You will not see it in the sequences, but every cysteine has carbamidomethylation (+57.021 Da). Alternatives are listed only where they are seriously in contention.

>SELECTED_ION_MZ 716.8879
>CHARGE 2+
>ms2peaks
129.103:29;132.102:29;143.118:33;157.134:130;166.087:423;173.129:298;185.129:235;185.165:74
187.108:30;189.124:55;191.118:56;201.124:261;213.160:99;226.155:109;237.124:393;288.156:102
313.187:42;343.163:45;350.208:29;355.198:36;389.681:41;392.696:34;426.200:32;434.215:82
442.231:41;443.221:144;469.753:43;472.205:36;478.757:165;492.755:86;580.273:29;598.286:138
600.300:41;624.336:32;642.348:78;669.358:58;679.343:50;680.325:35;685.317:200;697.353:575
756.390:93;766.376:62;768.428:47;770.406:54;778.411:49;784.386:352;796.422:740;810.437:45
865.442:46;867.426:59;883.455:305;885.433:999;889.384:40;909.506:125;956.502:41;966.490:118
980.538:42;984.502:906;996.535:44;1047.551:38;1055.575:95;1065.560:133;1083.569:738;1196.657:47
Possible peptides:
#1 SLSPKEQDVVIAF: 0.99
Modified residues: none
Calculated monoisotopic mass: 1431.7609 Da
Precursor error: +0.2 ppm
Explained intensity: 69%
Bonds covered: 9 of 12
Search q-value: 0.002
Source protein: Propionyl-CoA carboxylase alpha chain, mitochondrial (pcca-1, Q19842)
Species: Caenorhabditis elegans
Observed mass: 1431.761 Da
Residues the ladder does not order: S1-L2, P4-E6
Fragment assignments: 885.43 is b8, 984.50 is b9, 1083.57 is b10, 697.35 is int(PKEQDV), 166.09 is y1, 237.12 is y2, 173.13 is a2, 201.12 is b2, 185.13 is int(IA), 443.22 is b8(2+), 598.29 is int(PKEQD), 1065.56 is b10-H2O, 157.13 is int(IA-CO), 966.49 is b9-H2O, 226.16 is int(PK), 288.16 is b3, 213.16 is int(VI), 1055.58 is a10, 492.76 is b9(2+), 434.22 is b8-H2O(2+), 642.35 is b6, 185.17 is int(VI-CO), 867.43 is b8-H2O, 770.41 is b7, 1196.66 is b11, 343.16 is int(QDV), 313.19 is int(SPK), 956.50 is a9, 442.23 is int(SPKE), 355.20 is int(PKE), 472.21 is int(EQDV), 624.34 is b6-H2O, 350.21 is y3

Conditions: The sample was taken from Caenorhabditis elegans. Sample conditions: strain: syp-4::ha(ie29); gfp::cosa-1(meIs8); genotype: HA-tagged SYP-4, GFP-tagged COSA-1; material: meiotic nuclei from germline; time: young adult (48 hours after L1); medium: peptone-enriched nematode growth medium with E. coli OP50; treatment: bait: anti-HA antibody (SYP-4::HA); extract: anti-HA immunoprecipitation, in-gel digestion. The protein sample was treated with chymotrypsin for digestion.